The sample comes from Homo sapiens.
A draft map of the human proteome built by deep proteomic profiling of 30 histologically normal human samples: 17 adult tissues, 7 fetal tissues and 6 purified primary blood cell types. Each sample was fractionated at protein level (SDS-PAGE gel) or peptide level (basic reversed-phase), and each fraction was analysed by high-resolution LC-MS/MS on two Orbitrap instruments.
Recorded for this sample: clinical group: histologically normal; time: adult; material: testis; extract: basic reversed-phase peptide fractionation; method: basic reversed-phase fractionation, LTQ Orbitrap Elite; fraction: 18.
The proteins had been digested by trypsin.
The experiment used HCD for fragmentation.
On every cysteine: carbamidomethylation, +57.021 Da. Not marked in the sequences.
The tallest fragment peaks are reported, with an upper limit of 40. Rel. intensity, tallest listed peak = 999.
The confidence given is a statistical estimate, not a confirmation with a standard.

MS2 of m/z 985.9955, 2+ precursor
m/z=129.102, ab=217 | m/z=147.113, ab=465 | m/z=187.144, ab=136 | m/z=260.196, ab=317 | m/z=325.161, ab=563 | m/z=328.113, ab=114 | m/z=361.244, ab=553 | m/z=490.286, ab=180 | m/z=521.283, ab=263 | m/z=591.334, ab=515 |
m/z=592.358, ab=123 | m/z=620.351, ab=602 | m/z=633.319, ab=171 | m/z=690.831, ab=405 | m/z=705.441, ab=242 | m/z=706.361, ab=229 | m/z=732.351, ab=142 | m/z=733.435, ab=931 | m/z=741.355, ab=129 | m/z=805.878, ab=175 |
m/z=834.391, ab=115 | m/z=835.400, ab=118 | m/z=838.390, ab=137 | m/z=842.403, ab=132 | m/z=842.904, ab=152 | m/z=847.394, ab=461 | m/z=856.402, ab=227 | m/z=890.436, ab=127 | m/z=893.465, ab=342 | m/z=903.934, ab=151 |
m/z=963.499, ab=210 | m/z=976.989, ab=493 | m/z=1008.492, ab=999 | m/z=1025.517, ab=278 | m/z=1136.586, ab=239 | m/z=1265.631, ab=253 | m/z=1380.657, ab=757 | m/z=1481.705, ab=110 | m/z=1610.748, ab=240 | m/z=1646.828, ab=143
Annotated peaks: 129.102 -> y1-18, 147.113 -> y1, 260.196 -> y2, 325.161 -> b3, 361.244 -> y3, 490.286 -> y4, 521.283 -> b5, 591.334 -> y5, 592.358 -> a6, 620.351 -> b6, 633.319 -> b11^2+, 690.831 -> b12^2+, 705.441 -> a7, 706.361 -> y6, 732.351 -> b13-18^2+, 733.435 -> b7, 741.355 -> b13^2+, 805.878 -> b14^2+, 835.400 -> y7, 847.394 -> b15-18^2+, 856.402 -> b15^2+, 893.465 -> b8, 903.934 -> b16-18^2+, 963.499 -> y8, 976.989 -> parent-18^2+, 1008.492 -> b9, 1136.586 -> b10, 1265.631 -> b11, 1380.657 -> b12, 1481.705 -> b13, 1610.748 -> b14, 1646.828 -> y14
Proposed sequence: [Gln->pyro-Glu]-QGRPVVICDKEDTETIK (prob. 99%)
Chemical formula: C83H139N23O30S; Error: -0.7 ppm; Matched intensity: 90%; Cleavages seen: 13 of 16; Stretches of unproven order: Q1-R3, P4-V5